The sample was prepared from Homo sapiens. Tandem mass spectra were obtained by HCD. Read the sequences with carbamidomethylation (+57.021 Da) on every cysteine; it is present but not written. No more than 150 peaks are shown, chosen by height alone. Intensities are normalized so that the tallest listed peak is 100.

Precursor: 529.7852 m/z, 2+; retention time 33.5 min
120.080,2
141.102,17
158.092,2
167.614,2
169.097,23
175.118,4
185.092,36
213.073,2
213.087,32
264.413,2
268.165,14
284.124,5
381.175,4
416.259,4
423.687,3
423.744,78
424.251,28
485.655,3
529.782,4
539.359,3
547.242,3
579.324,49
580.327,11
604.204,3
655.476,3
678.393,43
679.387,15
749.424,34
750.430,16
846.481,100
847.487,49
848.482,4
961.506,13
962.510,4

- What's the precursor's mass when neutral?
  Neutral mass = 2 × (m/z − 1.00728) = 1057.556 Da.

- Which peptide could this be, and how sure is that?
  PDPAVYQLR (99%)

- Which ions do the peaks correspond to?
  175.118  y1
416.259  y3
579.324  y4
678.393  y5
749.424  y6
846.481  y7
423.744  y7^2
961.506  y8
213.087  b2
381.175  b4
158.092  y1-NH3
185.092  a2
529.782  prec^2
141.102  int(PA-CO)
169.097  int(PA)
268.165  int(PAV)
284.124  int(DPA)
580.327  y4 iso1
750.430  y6 iso1
847.487  y7 iso1
962.510  y8 iso1

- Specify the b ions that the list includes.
  b2 and b4.

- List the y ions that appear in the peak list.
  y1, y3, y4, y5, y6, y7 and y8.